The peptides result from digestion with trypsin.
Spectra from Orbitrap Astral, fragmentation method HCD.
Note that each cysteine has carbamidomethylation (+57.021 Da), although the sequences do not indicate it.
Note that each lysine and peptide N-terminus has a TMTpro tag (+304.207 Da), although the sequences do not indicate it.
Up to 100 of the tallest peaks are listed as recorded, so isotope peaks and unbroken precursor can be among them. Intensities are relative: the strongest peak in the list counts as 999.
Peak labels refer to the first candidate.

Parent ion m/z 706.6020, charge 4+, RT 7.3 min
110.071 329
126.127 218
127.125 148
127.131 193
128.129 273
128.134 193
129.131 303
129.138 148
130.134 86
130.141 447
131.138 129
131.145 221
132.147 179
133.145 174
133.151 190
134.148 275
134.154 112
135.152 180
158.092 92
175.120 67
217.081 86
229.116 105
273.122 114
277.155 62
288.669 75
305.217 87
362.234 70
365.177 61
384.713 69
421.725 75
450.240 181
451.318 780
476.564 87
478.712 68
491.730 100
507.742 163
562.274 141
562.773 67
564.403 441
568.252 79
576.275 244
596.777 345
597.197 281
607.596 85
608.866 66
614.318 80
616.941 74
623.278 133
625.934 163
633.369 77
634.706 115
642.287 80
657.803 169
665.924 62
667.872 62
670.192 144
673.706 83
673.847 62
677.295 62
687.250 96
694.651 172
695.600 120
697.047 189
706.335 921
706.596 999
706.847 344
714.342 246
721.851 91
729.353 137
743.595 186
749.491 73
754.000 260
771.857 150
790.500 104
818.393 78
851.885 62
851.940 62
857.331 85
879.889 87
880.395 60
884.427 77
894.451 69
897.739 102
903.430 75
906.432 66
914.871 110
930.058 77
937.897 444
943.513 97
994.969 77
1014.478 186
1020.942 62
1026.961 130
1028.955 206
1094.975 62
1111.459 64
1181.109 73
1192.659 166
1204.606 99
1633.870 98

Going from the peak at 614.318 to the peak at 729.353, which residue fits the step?
Gap 115.035: aspartate (D), residue mass 115.027.

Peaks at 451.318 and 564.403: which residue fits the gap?
The gap equals 113.085 and corresponds to leucine or isoleucine (L/I), which has a residue mass of 113.084.

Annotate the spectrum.
451.32 (y1), 564.40 (y2), 749.49 (y4), 362.23 (b1), 614.32 (b3), 729.35 (b4), 365.18 (b4²⁺), 421.73 (b5²⁺), 1014.48 (b7), 507.74 (b7²⁺), 576.28 (b8²⁺), 657.80 (b9²⁺), 714.34 (b10²⁺), 476.56 (b10³⁺), 771.86 (b11²⁺), 851.89 (b12²⁺), 568.25 (b12³⁺), 937.90 (b14²⁺), 1094.98 (b17²⁺), 754.00 (b18³⁺), 1028.96 (b16-H2O²⁺), 706.60 (p⁴⁺), 110.07 (immonium H), 126.13 (reporter), 127.13 (reporter), 127.13 (reporter), 128.13 (reporter), 128.13 (reporter), 129.13 (reporter), 129.14 (reporter), 130.13 (reporter), 130.14 (reporter), 131.14 (reporter), 131.15 (reporter), 132.15 (reporter), 133.15 (reporter), 133.15 (reporter), 134.15 (reporter), 134.15 (reporter), 135.15 (reporter), 706.85 (p⁴⁺+i)

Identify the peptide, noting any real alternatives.
GHDDLGDHYLDCGDLSNALK
P(correct): 99%